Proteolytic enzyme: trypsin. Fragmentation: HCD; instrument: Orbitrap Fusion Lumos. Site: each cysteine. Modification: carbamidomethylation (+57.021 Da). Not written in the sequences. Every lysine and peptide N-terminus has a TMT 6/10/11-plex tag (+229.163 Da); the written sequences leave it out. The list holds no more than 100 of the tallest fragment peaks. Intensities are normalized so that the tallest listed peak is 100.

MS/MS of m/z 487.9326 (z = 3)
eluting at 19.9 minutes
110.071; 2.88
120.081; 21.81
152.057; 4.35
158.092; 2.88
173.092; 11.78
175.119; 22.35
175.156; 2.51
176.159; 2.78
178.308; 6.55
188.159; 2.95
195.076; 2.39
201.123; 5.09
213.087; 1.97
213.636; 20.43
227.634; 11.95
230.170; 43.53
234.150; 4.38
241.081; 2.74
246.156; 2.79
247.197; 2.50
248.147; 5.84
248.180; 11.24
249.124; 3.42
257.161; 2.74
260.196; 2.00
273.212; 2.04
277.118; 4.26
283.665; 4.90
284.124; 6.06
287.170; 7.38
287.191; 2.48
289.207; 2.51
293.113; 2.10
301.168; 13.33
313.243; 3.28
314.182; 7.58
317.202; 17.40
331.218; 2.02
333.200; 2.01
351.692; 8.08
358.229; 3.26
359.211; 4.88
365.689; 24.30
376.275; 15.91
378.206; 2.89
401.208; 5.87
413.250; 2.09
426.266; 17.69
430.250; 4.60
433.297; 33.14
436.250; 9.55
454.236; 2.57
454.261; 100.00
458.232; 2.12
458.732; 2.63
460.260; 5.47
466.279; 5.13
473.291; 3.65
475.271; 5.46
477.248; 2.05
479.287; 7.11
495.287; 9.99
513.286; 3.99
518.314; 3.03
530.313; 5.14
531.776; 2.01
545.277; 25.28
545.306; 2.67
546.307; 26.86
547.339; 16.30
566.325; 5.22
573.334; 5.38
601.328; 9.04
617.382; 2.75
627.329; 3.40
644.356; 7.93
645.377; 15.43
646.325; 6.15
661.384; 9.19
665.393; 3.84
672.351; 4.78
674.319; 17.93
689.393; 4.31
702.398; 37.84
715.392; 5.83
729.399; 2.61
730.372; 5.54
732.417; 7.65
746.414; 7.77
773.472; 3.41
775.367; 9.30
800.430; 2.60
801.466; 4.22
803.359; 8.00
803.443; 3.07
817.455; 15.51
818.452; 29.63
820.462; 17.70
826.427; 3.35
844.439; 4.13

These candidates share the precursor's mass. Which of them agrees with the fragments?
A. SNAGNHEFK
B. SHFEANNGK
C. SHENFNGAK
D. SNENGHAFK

Chosen: B (SHFEANNGK).

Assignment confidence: firm
Annotated peaks: b2 at 454.261; cleaved tag at 230.170; y2 at 433.297; b4++ at 365.689; F immonium at 120.081; a2 at 426.266; b1 at 317.202; y3 at 547.339; y1 at 376.275; b3++ at 301.168; b2++ at 227.634; b2-H2O at 436.250; y4 at 661.384; b3 at 601.328; y4-NH3 at 644.356; y5 at 732.417; b5++ at 401.208; y5-NH3 at 715.392; b4 at 730.372; a3 at 573.334; y3-NH3 at 530.313; y6-NH3 at 844.439; H immonium at 110.071; a1 at 289.207; b6++ at 458.232